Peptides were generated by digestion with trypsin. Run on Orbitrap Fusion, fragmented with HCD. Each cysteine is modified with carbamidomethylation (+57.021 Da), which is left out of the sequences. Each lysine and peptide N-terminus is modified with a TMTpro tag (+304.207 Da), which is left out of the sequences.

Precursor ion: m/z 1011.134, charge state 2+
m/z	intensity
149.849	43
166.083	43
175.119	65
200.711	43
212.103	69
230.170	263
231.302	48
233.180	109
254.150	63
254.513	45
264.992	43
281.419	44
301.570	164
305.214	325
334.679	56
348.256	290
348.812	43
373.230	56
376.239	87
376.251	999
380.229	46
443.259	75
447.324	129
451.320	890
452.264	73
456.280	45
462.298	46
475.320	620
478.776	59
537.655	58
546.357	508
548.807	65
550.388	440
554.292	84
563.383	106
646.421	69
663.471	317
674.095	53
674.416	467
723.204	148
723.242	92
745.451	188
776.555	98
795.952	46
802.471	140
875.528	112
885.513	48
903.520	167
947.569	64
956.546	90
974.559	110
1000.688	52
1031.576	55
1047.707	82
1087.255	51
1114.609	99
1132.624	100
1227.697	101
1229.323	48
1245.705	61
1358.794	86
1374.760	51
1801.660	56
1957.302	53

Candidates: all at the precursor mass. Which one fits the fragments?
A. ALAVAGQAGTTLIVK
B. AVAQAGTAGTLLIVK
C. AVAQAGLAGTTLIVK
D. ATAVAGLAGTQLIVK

The answer is B.

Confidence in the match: very high, 99%
Assigned peaks:
  305.214 tag ion
  348.256 a1
  376.251 b1
  447.324 a2
  451.320 y1
  475.320 b2
  546.357 b3
  550.388 y2
  646.421 a4
  663.471 y3
  674.416 b4
  745.451 b5
  776.555 y4
  802.471 b6
  875.528 a7
  885.513 b7-H2O
  903.520 b7
  956.546 b8-H2O
  974.559 b8
  1031.576 b9
  1047.707 y7
  1114.609 b10-H2O
  1132.624 b10
  1227.697 b11-H2O
  1245.705 b11
  1358.794 b12